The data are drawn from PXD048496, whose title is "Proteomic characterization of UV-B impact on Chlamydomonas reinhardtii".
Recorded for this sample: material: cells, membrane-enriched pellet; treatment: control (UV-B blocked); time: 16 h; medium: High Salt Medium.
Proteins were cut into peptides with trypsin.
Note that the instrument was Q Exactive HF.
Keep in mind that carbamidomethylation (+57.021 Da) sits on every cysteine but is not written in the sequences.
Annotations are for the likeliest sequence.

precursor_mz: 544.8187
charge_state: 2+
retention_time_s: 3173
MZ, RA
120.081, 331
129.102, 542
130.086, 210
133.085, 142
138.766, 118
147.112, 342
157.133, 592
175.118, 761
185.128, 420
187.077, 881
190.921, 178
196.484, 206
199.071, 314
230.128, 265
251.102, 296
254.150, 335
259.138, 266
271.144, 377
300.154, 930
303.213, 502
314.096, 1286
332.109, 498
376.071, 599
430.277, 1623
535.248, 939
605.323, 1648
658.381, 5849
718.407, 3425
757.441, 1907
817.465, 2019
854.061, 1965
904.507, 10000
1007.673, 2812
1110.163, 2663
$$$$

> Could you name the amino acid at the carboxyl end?
R = arginine.

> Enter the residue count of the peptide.
It contains 10 residues.

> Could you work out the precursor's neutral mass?
It is 1087.623 Da, since (m/z − 1.00728) × 2 gives that value.

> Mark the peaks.
175.12: y1 +R
605.32: y5
718.41: y6 +L
904.51: y8 +SV
185.13: b2 +AI
259.14: y2-NH3
254.15: b3-H2O
157.13: a2

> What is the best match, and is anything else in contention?
1. AISVLSELTR (99%)

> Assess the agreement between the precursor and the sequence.
The theoretical m/z is 544.8191, which gives an error of -0.8 ppm.

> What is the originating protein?
Uncharacterized protein (CHLRE_06g261750v5, A0A2K3DMS8), residues 247 to 256.

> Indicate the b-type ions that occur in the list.
b2.